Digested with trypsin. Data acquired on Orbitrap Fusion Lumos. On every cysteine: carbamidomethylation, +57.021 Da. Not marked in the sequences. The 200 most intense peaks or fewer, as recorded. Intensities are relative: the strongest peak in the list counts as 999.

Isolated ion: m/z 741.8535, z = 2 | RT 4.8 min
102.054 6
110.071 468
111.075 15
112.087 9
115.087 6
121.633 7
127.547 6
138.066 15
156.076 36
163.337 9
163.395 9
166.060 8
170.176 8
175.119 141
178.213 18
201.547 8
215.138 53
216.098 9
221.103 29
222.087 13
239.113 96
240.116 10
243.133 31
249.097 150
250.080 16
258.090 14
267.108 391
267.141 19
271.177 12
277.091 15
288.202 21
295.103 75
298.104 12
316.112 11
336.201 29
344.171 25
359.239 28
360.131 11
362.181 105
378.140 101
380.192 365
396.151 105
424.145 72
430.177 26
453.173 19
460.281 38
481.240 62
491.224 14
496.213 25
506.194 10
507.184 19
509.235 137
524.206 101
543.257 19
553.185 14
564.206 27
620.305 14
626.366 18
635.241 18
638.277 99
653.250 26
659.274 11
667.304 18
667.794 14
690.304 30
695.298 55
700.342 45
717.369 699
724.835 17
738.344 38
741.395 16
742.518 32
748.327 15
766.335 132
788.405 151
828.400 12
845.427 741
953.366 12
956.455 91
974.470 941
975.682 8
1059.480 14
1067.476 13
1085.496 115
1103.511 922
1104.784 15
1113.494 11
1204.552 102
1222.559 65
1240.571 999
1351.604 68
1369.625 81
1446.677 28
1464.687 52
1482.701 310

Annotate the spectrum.
175.12 y(1) +R; 288.20 y(2) +I; 359.24 y(3) +A; 717.37 y(6) +PCT; 788.41 y(7) +A; 845.43 y(8) +G; 974.47 y(9) +E; 1103.51 y(10) +E; 1240.57 y(11) +H; 1369.63 y(12) +E; 243.13 b(2) +LE; 380.19 b(3) +H; 509.24 b(4) +E; 638.28 b(5) +E; 695.30 b(6) +G; 766.34 b(7) +A; 271.18 y(2)-17; 700.34 y(6)-17; 828.40 y(8)-17; 956.46 y(9)-18; 1085.50 y(10)-18; 543.26 y(10)-18^2; 1222.56 y(11)-18; 1351.60 y(12)-18; 362.18 b(3)-18; 491.22 b(4)-18; 748.33 b(7)-18; 215.14 a(2); 481.24 a(4); 667.30 a(6); 738.34 a(7); 1482.70 parent; 239.11 int. EH-28; 249.10 int. EH-18; 258.09 int. PC; 267.11 int. EH; 298.10 int. EEG-18; 316.11 int. EEG; 378.14 int. EHE-18; 396.15 int. EHE; 430.18 int. APCT; 453.17 int. HEEG; 102.05 imm(E); 110.07 imm(H); 112.09 imm(R-17); 111.08 imm(H)+i; 240.12 int. EH-28+i

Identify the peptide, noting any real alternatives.
1. LEHEEGAPCTAIR (very high)